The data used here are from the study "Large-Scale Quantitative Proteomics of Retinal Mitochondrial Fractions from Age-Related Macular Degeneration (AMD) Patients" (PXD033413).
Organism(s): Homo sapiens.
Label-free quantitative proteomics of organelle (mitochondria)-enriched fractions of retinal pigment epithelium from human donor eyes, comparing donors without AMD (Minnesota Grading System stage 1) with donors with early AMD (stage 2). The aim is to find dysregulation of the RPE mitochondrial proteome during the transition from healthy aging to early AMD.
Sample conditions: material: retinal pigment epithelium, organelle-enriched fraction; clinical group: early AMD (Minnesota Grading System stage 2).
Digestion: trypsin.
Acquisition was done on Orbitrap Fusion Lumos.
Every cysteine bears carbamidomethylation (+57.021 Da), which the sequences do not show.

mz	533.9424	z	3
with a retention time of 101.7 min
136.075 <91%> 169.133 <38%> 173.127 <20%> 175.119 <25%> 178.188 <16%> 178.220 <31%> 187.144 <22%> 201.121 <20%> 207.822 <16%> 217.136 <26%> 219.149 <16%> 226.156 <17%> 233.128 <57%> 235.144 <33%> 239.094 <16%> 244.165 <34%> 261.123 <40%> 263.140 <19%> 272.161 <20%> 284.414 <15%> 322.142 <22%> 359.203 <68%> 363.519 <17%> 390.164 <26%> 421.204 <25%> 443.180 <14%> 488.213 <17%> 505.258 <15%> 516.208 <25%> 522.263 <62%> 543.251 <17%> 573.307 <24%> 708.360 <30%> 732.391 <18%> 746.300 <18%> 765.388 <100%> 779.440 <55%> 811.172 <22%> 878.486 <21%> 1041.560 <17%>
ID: LMSINYLGSVYPSR
Conf.: 0.90
Elemental formula: C72H114N18O21S
Monoisotopic mass: 1598.8127 Da
Matched intensity: 38%
Bond coverage: 6 of 13
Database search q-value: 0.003
Source protein: 3-ketodihydrosphingosine reductase (KDSR, Q06136)
Residues: 141-154
Taxon: Homo sapiens
Measured neutral mass: 1598.805 Da
Residues whose order the peaks leave open: L1-Y6, S9-V10, P12-S13
Fragment assignments:
  765.388 y7
  136.075 Y immonium
  359.203 y3
  522.263 y4
  708.360 y6
  217.136 a2
  175.119 y1
  421.204 internal YLGS
  878.486 y8